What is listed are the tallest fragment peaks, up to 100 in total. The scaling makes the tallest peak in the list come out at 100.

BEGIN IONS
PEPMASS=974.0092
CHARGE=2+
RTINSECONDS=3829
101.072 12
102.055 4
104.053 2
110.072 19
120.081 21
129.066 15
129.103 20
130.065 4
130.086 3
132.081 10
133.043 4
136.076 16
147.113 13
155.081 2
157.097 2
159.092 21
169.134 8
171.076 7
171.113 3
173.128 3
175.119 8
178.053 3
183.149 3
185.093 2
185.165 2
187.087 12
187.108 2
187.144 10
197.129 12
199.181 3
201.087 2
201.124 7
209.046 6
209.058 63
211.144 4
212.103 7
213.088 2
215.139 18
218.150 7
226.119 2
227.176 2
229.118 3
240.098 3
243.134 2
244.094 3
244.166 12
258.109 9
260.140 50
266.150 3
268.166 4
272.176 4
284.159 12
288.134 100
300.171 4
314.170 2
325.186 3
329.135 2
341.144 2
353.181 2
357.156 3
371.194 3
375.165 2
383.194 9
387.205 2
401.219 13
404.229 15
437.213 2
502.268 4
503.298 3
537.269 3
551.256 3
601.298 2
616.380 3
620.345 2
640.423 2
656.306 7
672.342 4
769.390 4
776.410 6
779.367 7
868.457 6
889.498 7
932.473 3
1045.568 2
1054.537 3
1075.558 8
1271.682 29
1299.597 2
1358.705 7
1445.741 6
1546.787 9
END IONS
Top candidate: TWITSSPVADLC(+57.02)LVWAK
Match probability: 99%
Not ruled out: -
Mods: carbamidomethylation on C12; Calculated monoisotopic mass: 1945.9972 Da; Matched intensity: 57%; Bonds covered: 13 of 16; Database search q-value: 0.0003; Precursor neutral mass: 1946.004 Da
Peak annotations: 129.10 (y1-H2O) | 130.09 (y1-NH3) | 133.04 (imm. C(cam)) | 147.11 (y1) | 157.10 (internal-SP-CO) | 159.09 (imm. W) | 169.13 (internal-PV-CO) | 171.11 (internal-VA) | 185.09 (internal-SP) | 187.14 (internal-IT-CO) | 197.13 (internal-PV) | 201.12 (y2-NH3) | 215.14 (internal-IT) | 218.15 (y2) | 229.12 (internal-DL) | 260.14 (a2) | 266.15 (internal-SPV-H2O) | 268.17 (internal-PVA) | 272.18 (internal-WI-CO) | 284.16 (internal-SPV) | 288.13 (b2) | 300.17 (internal-WI) | 371.19 (internal-SSPV) | 383.19 (internal-PVAD) | 387.21 (y3-NH3) | 401.22 (b3) | 404.23 (y3) | 502.27 (b4) | 503.30 (y4) | 616.38 (y5) | 656.31 (internal-PVADLC(+57.02)) | 776.41 (y6) | 889.50 (y7) | 1075.56 (y9) | 1271.68 (y11) | 1358.71 (y12) | 1445.74 (y13) | 1546.79 (y14)

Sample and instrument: Biological source: Macrostomum lignano. The sample: strain: DV1; material: tail tissue; extract: deglycosylated. The protein sample was treated with trypsin for digestion. Mass spectrometer: Q Exactive. Fragmentation method: HCD.